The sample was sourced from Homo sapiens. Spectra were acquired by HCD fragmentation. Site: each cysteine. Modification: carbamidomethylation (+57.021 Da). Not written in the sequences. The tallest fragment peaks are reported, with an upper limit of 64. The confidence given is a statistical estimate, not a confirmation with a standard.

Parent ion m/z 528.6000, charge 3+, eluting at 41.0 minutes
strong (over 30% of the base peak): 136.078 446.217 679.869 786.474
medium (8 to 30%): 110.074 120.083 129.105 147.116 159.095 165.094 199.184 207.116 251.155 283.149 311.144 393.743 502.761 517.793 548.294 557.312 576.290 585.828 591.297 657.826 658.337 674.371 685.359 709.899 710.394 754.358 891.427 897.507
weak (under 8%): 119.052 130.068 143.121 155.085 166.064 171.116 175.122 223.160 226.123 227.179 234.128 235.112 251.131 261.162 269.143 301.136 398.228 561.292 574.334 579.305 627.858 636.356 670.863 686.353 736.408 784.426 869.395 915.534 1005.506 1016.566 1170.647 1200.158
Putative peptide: (+42.01)-VKYFIHYSGWNK
ID confidence: 90%
Alternative assignments: none found
PTMs: acetylation on the N-terminus; Precursor mass error: -9.5 ppm; Protein: Mortality factor 4-like protein 1 (MORF4L1, Q9UBU8); Organism: Homo sapiens; Measured neutral mass: 1582.778 Da
Identified fragments: 136.08 [imm Y] | 446.22 [y7^2+] | 129.11 [y1-H2O] | 576.29 [y9^2+] | 754.36 [y6] | 502.76 [y8^2+] | 120.08 [imm F] | 891.43 [y7] | 657.83 [y10^2+] | 110.07 [imm H] | 591.30 [y5] | 147.12 [y1] | 159.10 [imm W] | 398.23 [int(FIH)] | 261.16 [y2] | 561.29 [int(YFIH)]